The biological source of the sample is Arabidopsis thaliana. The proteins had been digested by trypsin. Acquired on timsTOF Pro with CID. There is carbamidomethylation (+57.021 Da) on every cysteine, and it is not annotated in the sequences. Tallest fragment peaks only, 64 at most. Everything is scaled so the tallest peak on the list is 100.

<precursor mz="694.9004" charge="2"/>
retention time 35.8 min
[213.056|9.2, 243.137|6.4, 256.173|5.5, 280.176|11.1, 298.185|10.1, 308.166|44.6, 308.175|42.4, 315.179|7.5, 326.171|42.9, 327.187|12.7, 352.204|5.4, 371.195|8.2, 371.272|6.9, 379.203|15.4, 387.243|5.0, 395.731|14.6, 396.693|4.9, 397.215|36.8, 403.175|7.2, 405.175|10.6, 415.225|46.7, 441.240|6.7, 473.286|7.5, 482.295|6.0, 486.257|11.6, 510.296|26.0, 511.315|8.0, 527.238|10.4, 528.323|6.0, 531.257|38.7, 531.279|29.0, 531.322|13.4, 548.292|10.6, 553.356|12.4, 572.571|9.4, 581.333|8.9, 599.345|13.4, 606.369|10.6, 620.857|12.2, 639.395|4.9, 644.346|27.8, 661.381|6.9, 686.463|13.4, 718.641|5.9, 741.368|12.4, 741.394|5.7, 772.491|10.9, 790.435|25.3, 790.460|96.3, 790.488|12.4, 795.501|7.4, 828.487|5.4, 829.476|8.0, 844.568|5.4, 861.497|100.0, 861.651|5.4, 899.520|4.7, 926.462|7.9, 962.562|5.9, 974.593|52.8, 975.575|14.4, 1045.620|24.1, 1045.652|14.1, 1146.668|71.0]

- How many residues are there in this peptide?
  It has 13 residues.

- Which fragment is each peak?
  m/z 606.369: y5
m/z 790.460: y7 +PS
m/z 395.731: y7(2+)
m/z 861.497: y8 +A
m/z 974.593: y9 +L
m/z 1045.620: y10 +A
m/z 1146.668: y11 +T
m/z 243.137: b2 +EI
m/z 415.225: b4 +TA
m/z 599.345: b6 +LA
m/z 371.272: y3-NH3
m/z 326.171: b3-H2O
m/z 397.215: b4-H2O
m/z 510.296: b5-H2O
m/z 581.333: b6-H2O

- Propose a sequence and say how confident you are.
  EITALAPSSMKIK
Posterior probability: 99%

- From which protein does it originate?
  Actin-7 (ACT7, P53492), residues 318 to 330 (shared; other genes: 25).

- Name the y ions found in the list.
  y5, y7, y8, y9, y10 and y11.